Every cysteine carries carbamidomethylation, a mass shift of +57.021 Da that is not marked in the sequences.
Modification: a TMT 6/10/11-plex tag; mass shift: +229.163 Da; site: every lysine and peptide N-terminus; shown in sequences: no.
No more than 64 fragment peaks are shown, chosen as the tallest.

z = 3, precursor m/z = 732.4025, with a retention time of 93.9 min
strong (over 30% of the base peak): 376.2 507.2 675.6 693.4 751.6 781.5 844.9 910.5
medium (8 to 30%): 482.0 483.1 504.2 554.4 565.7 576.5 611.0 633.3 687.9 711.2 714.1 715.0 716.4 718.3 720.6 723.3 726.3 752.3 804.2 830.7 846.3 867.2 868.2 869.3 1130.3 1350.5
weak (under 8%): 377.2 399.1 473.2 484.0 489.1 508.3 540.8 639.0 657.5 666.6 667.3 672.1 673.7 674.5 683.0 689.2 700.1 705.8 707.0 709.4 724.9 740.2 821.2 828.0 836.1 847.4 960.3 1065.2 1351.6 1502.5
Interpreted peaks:
y1	376.2
y1 isotope	377.2
y2	507.2
y2 isotope	508.3
b8^2	565.7
b10^2	687.9
y3	693.4
b11^2 or b4-NH3	716.4
y11-NH3^2 or y11-H2O^2	723.3
precursor-H2O^3	726.3
b12^2	751.6
y5-NH3	804.2
y5	821.2
b13-H2O^2	836.1
b13^2	844.9
b14^2	910.5
b6	960.3
b8	1130.3
b12	1502.5
Peptide: IIYNNLGIDEGAWMK 0.99
Modifications: only the fixed ones | Elemental formula: C95[13C]8H161N21[15N]2O27S | Calculated mass: 2194.1862 Da | Error: -0.2 ppm | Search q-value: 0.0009 | Source protein: Ryanodine receptor 2 (Ryr2, E9Q401) | Protein positions: 3282-3296

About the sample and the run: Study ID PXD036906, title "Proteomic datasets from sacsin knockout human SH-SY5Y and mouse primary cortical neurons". The analysed material came from Mus musculus. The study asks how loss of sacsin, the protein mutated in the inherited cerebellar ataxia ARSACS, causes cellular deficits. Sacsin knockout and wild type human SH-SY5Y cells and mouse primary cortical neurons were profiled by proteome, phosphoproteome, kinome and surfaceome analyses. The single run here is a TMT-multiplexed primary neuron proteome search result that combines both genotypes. Digestion of the proteins employed trypsin. The peptide ions were fragmented by CID. Expect fragment mass errors of up to 0.5 m/z.